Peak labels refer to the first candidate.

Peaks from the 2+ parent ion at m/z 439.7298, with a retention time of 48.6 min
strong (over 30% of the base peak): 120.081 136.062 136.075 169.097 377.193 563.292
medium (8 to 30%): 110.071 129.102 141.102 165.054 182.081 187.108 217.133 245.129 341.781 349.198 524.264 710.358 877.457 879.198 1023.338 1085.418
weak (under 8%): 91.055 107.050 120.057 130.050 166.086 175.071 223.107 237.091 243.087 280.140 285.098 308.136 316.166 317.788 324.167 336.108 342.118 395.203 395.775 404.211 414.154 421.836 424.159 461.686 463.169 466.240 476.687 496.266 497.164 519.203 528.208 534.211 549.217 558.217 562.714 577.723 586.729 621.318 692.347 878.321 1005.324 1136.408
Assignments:
187.108 → y(2)
324.167 → y(3)
395.203 → y(4)
466.240 → y(5)
563.292 → y(6)
710.358 → y(7)
404.211 → y(8)++
169.097 → b(2)
316.166 → b(3)
692.347 → b(7)
377.193 → y(4)-H2O
141.102 → a(2)
280.140 → int AAH
621.318 → int PFPAAH
110.071 → imm. H
120.081 → imm. F
Potential peptides: {"APFPAAHPA": "confident, 99%"}
Modifications: none | Formula: C42H59N11O10 | Precursor error: +0.5 ppm | Intensity explained: 46% | Cleavages seen: 7 of 8 | Source protein: Adhesion G-protein coupled receptor G1 (ADGRG1, Q9Y653) | Position in protein: 69-77 | Protein's organism: Homo sapiens | Observed mass: 877.445 Da | Order not fixed by the main ion series: P8-A9

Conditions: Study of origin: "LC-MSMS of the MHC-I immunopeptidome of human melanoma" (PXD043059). The sample derives from Homo sapiens. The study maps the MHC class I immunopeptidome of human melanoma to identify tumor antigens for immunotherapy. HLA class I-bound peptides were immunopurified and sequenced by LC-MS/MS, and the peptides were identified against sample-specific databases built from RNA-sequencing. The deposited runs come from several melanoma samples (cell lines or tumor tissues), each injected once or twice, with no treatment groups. Sample details: extract: MHC class I immunoprecipitated peptides. Prep note: protease digestion skipped. Which instrument? orbitrap.